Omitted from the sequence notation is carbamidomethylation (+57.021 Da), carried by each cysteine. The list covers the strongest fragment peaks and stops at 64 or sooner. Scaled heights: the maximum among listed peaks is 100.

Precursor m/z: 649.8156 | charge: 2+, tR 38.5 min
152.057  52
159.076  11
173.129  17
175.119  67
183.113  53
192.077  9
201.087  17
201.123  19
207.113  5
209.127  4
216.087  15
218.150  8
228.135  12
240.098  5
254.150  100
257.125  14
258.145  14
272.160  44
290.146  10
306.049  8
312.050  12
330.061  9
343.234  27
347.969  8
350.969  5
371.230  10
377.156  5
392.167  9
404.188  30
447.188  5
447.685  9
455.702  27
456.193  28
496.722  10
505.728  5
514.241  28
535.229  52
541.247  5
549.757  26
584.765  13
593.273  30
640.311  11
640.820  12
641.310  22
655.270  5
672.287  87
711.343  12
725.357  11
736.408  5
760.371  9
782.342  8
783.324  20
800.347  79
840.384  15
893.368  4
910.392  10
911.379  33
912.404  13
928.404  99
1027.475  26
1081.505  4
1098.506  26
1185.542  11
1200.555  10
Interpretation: LSAVQQHMNDR
Probability: 99%
Theoretical neutral mass: 1297.6197 Da
Precursor mass error: -2.4 ppm
Backbone bonds with an ion: 10 of 10
Residues the ladder does not order: none
Ion assignments:
152.057  52 (none)
159.076  11 (internal-SA)
173.129  17 (a2)
175.119  67 (y1)
183.113  53 (b2-H2O)
192.077  9 (none)
201.087  17 (none)
201.123  19 (b2)
207.113  5 (none)
209.127  4 (none)
216.087  15 (none)
218.150  8 (none)
228.135  12 (internal-VQ)
240.098  5 (none)
254.150  100 (b3-H2O)
257.125  14 (internal-QQ)
258.145  14 (internal-SAV)
272.160  44 (b3)
290.146  10 (y2)
306.049  8 (none)
312.050  12 (none)
330.061  9 (none)
343.234  27 (a4)
347.969  8 (none)
350.969  5 (none)
371.230  10 (b4)
377.156  5 (none)
392.167  9 (y6-NH3²⁺)
404.188  30 (y3)
447.188  5 (none)
447.685  9 (none)
455.702  27 (y7-H2O²⁺)
456.193  28 (y7-NH3²⁺)
496.722  10 (none)
505.728  5 (y8-NH3²⁺)
514.241  28 (y8²⁺)
535.229  52 (y4)
541.247  5 (y9-NH3²⁺)
549.757  26 (y9²⁺)
584.765  13 (y10-NH3²⁺)
593.273  30 (y10²⁺)
640.311  11 (none)
640.820  12 (none)
641.310  22 (precursor-NH3²⁺)
655.270  5 (none)
672.287  87 (y5)
711.343  12 (none)
725.357  11 (none)
736.408  5 (none)
760.371  9 (none)
782.342  8 (y6-H2O)
783.324  20 (y6-NH3)
800.347  79 (y6)
840.384  15 (none)
893.368  4 (none)
910.392  10 (y7-H2O)
911.379  33 (y7-NH3)
912.404  13 (none)
928.404  99 (y7)
1027.475  26 (y8)
1081.505  4 (none)
1098.506  26 (y9)
1185.542  11 (y10)
1200.555  10 (none)

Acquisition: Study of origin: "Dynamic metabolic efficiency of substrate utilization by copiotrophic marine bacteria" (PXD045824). The study's record names Alteromonas macleodii and Ruegeria pomeroyi DSS-3. The sample: strain: DSS-3; material: cells; medium: glucose + acetate. The enzyme used for digestion was trypsin. Spectra were acquired on Orbitrap Fusion.